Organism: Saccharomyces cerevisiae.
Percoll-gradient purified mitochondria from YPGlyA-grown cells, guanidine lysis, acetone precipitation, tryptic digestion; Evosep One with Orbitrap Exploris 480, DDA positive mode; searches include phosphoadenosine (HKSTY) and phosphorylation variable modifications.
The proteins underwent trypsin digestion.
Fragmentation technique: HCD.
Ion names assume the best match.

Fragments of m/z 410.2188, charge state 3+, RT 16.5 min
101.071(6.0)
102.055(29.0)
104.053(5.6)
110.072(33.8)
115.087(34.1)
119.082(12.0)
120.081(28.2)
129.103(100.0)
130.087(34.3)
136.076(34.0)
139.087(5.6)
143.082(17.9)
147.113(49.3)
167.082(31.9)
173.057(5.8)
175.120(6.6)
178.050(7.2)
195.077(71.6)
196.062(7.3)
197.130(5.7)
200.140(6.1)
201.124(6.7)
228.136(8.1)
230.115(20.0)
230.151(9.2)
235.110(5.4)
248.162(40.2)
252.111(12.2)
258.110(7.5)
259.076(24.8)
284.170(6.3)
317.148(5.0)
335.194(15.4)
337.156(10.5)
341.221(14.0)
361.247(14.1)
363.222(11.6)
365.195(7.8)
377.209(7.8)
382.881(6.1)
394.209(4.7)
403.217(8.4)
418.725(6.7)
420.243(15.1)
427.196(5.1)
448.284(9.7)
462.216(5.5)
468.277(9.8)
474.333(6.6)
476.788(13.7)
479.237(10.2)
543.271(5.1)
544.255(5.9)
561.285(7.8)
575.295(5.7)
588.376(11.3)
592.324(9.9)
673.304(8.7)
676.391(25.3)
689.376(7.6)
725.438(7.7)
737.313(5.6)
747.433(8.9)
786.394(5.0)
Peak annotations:
147.11 → y_1
248.16 → y_2
361.25 → y_3
474.33 → y_4
588.38 → y_5
725.44 → y_6
363.22 → y_6^2
420.24 → y_7^2
476.79 → y_8^2
129.10 → y_1-H2O
130.09 → y_1-NH3
230.15 → y_2-H2O
468.28 → y_8-NH3^2
259.08 → b_2-H2O
737.31 → b_6-H2O
102.06 → a_1
341.22 → int. NLI
365.20 → int. LNH
479.24 → int. LNHN
104.05 → imm(M)
110.07 → imm(H)
Rank 1: EM[Oxidation]LNHNLITK
Estimated probability: 99%
Other contenders: none
Modified residues: oxidation on M2
Chemical formula: C52H89N15O17S
Monoisotopic mass: 1227.6282 Da
Mass error: +5.2 ppm
Matched intensity: 47%
Cleavages seen: 8 of 9
Protein match: Succinate--CoA ligase [ADP-forming] subunit beta, mitochondrial (LSC2, P53312)
Position in protein: 112-121
Neutral mass: 1227.635 Da
Residues the ladder does not order: E1-M2